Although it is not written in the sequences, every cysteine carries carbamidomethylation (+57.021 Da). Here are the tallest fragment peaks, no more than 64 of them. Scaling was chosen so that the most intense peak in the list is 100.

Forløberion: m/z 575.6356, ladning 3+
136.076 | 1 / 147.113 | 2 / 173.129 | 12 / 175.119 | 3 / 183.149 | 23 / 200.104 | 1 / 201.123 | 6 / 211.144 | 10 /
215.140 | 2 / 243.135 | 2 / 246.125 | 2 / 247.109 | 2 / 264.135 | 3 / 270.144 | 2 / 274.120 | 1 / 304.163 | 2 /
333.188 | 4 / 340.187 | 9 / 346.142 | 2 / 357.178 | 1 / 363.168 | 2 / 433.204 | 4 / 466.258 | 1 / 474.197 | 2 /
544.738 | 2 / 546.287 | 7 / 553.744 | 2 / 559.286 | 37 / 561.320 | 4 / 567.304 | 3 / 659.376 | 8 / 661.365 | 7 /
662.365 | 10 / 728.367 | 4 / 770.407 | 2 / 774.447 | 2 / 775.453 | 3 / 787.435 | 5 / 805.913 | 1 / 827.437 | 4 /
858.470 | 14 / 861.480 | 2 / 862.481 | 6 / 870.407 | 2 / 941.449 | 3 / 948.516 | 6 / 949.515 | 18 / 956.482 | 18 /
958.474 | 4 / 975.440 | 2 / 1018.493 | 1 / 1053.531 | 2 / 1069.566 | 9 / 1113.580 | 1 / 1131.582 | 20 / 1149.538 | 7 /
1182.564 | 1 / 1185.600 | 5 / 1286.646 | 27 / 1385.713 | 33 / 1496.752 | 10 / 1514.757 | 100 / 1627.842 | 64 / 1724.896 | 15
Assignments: 175.119 y1 +R, 333.188 y3 +TG, 559.286 y5 +PE, 958.474 y9, 1185.600 y11 +NL, 1286.646 y12 +T, 1385.713 y13 +V, 1514.757 y14 +E, 1627.842 y15 +L, 211.144 b2 +PL, 340.187 b3 +E, 870.407 y8-NH3, 941.449 y9-NH3, 1496.752 y14-H2O, 805.913 y15-NH3^2, 183.149 a2, 1724.896 p, 173.129 int. VT-CO, 201.123 int. VT, 215.140 int. LE-CO, 243.135 int. LE
Likeliest peptide: PLEVTNLAGRDPETGR - confident
Elemental formula: C72H121N23O26 | Error: -0.2 ppm | Explained intensity: 65% | Backbone bonds with an ion: 9 of 15 | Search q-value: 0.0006 | Protein match: 39S ribosomal protein L2, mitochondrial (LOC113503611, A0A7E5WM90) | Species: Trichoplusia ni | Neutral mass: 1723.885 Da

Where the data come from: Organisms in this study: Spodoptera frugiperda and Trichoplusia ni. Experimental condition: strain: High Five; material: cells; extract: tryptic peptides, high pH reversed-phase prefractionated; method: MaxQuant Andromeda peak list, HCD FTMS. Digested with trypsin. Peaks come from MaxQuant's processed lists, in which most multiply charged fragments are given as 1+.